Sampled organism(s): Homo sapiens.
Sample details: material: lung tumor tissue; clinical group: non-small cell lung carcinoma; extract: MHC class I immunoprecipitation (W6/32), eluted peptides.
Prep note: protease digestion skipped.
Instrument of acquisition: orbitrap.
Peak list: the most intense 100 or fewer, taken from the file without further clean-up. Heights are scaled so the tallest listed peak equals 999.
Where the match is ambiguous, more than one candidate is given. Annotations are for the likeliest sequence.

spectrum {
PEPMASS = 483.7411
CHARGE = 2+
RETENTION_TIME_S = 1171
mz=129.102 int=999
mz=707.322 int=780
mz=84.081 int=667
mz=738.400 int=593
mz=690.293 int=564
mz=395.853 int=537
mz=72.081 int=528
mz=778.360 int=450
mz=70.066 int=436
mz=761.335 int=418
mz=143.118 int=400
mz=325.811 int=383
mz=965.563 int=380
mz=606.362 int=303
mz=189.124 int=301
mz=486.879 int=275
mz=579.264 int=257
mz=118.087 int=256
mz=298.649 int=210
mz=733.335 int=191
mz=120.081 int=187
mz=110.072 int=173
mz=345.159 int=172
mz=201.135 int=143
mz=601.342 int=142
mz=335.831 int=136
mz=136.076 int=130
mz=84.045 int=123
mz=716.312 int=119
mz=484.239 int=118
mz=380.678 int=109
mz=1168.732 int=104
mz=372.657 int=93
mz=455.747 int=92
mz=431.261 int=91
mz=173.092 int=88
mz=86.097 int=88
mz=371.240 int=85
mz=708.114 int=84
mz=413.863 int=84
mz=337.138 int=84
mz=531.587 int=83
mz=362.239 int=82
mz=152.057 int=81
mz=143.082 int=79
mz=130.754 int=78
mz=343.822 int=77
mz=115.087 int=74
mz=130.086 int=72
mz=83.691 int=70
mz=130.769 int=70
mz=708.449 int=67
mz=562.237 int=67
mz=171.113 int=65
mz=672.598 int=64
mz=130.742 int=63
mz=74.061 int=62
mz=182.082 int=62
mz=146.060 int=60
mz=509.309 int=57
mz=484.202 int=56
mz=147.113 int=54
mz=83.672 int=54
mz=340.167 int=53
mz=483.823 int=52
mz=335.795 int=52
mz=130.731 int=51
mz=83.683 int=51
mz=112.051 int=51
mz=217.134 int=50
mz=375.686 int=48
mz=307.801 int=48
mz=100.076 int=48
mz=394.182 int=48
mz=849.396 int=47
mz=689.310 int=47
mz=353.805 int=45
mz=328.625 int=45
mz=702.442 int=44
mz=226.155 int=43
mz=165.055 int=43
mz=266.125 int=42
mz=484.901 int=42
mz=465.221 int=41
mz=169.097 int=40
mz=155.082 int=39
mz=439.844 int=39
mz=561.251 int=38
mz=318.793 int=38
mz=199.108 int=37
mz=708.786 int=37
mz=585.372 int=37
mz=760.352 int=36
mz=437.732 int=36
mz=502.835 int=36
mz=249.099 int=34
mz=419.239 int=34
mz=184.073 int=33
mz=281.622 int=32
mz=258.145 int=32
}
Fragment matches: y_1 (118.09); y_2 (189.12); b_2 (266.13); b_3 (394.18); b_4 (465.22); b_5 (579.26); b_6 (707.32); b_7 (778.36); b_8 (849.40); y_1-H2O (100.08); y_2-H2O (171.11); b_2-NH3 (249.10); b_5-H2O (561.25); b_5-NH3 (562.24); b_5-NH3^2 (281.62); b_6-H2O (689.31); b_6-NH3 (690.29); b_6-H2O^2 (345.16); b_7-H2O (760.35); b_7-NH3 (761.34); b_7-H2O^2 (380.68); V immonium (72.08); Q-NH3 immonium (84.05); H immonium (110.07)
Candidates:
- QHQANQAAV (confident, 99%)
PTMs: none
Intensity explained: 32%
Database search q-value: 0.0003
Precursor neutral mass: 965.468 Da
Order taken from the database: Q1-H2